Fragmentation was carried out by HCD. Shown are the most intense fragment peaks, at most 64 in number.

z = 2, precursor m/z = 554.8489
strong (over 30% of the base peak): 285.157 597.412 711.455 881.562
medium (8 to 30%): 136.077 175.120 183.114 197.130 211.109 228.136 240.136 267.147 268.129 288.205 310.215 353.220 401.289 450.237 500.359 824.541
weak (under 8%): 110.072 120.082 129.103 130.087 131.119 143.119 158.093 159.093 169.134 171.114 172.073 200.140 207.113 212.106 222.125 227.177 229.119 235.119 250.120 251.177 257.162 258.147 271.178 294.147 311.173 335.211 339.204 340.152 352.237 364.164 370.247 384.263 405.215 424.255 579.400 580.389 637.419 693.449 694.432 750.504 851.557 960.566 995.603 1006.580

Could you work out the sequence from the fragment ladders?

The precursor sits at m/z 554.8489 with charge 2+, so the neutral mass is 1107.683 Da.

y-ion series, C-terminus onward, starting at 19.018 (water plus a proton):
y1 175.120: +156.102 = R
y2 288.205: +113.085 = L/I
y3 401.289: +113.084 = L/I
y4 500.359: +99.070 = V
y5 597.412: +97.053 = P
y6 711.455: +114.043 = N
y7 824.541: +113.086 = L/I
y8 881.562: +57.021 = G
y9 995.603: +114.041 = N
The last y ion falls 113.09 short of MH+, which corresponds to L/I

For the b series, read from the N-terminus and start from a proton (1.007):
b2 228.136: +227.129 = maybe A + R, or L/I + N, or Q + V; order not shown
b3 285.157: +57.021 = G

The peptide in the match is LNGLNPVLIR, at 1107.676 Da by calculation. Note that the steps do not separate L from I.

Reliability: firm, 99%
Peak annotations: 143.119 = int GL-CO; 158.093 = y(1)-NH3; 169.134 = int PV-CO; 171.114 = int GL; 172.073 = int NG; 175.120 = y(1); 197.130 = int PV; 200.140 = a(2); 211.109 = b(2)-NH3; 212.106 = int NP; 227.177 = int LI; 228.136 = b(2); 257.162 = a(3); 267.147 = b(3)-H2O; 268.129 = b(3)-NH3; 271.178 = y(2)-NH3; 285.157 = b(3); 288.205 = y(2); 310.215 = int PVL; 311.173 = int NPV; 384.263 = y(3)-NH3; 401.289 = y(3); 424.255 = int LNPV; 500.359 = y(4); 580.389 = y(5)-NH3; 597.412 = y(5); 694.432 = y(6)-NH3; 711.455 = y(6); 824.541 = y(7); 881.562 = y(8); 995.603 = y(9)